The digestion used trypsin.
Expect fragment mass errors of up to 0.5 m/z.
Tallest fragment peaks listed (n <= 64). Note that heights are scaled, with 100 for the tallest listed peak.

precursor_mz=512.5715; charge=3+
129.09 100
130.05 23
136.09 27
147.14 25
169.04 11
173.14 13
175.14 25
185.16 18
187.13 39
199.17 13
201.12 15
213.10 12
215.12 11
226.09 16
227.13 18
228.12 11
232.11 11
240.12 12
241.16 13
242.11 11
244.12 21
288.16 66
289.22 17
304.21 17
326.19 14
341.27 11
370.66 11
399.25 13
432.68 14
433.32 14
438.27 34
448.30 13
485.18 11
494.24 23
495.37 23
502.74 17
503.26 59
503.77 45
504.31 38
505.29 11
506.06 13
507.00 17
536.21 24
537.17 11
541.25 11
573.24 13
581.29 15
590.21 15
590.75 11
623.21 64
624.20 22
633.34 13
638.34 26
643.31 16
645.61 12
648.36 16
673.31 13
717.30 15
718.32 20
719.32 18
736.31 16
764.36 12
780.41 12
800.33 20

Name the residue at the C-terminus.
R (arginine).

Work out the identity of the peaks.
  175.14 y1
  304.21 y2
  536.21 y4
  623.21 y5
  736.31 y6
  590.21 y10^2
  129.09 b2
  485.18 b5
  800.33 b8
  718.32 y6-H2O
  433.32 y7^2 or y3
  624.20 y5+i

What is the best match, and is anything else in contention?
1. GAVEKGEELSCEER, secure

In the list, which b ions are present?
b2, b5 and b8.

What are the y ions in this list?
y1, y2, y4, y5, y6 and y10.

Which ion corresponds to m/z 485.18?
The peak at m/z 485.18 is assigned to b5, which represents the first 5 residues (GAVEK), charge 1+.

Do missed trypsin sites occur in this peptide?
1 missed: after K5.